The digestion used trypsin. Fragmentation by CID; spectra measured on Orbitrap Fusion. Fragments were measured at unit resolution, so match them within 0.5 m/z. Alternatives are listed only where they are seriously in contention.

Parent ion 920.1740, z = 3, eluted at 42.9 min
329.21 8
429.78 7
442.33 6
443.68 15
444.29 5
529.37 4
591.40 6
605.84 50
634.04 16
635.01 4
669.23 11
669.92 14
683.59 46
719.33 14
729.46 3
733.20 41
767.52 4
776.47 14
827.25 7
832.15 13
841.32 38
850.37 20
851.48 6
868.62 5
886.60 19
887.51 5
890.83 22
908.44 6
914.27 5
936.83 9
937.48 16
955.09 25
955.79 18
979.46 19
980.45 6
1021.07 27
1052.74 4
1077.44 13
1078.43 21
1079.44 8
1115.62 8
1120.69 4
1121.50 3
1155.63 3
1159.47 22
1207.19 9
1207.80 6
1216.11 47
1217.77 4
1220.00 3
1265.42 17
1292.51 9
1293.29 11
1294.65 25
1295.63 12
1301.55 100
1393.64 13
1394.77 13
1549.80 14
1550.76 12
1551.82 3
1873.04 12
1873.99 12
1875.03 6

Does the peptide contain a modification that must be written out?
Yes, a TMT 6/10/11-plex tag on the N-terminus and a TMT 6/10/11-plex tag on K4.

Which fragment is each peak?
- 719.33: y6
- 850.37: y7 +M
- 979.46: y8 +E
- 1078.43: y9 +V
- 1294.65: y11 +SE
- 1393.64: y12 +V
- 1549.80: y14 +GV
- 936.83: y17^2 +PPE
- 1115.62: y18^2 +K[TMT6plex]
- 1159.47: y19^2 +S
- 1216.11: y20^2 +L
- 329.21: b1 +[TMT6plex]-V
- 442.33: b2 +L
- 529.37: b3 +S
- 886.60: b4 +K[TMT6plex]
- 443.68: b4^2
- 605.84: b7^2 +PPE
- 634.04: b8^2 +G
- 683.59: b9^2 +V
- 733.20: b10^2 +V
- 776.47: b11^2 +S
- 841.32: b12^2 +E
- 890.83: b13^2 +V
- 955.09: b14^2 +E
- 1021.07: b15^2 +M
- 1077.44: b16^2 +L
- 1120.69: b17^2 +S
- 1292.51: b20^2 +SQE
- 868.62: b4-18
- 832.15: b12-18^2
- 1052.74: a6
- 914.27: parent-18^3
- 851.48: y7 M+1
- 887.51: b4 M+1
- 980.45: y8 M+1
- 1079.44: y9 M+1
- 1295.63: y11 M+1
- 1394.77: y12 M+1
- 1550.76: y14 M+1

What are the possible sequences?
[TMT6plex]-VLSK[TMT6plex]PPEGVVSEVEMLSSQER
Est. probability: 99%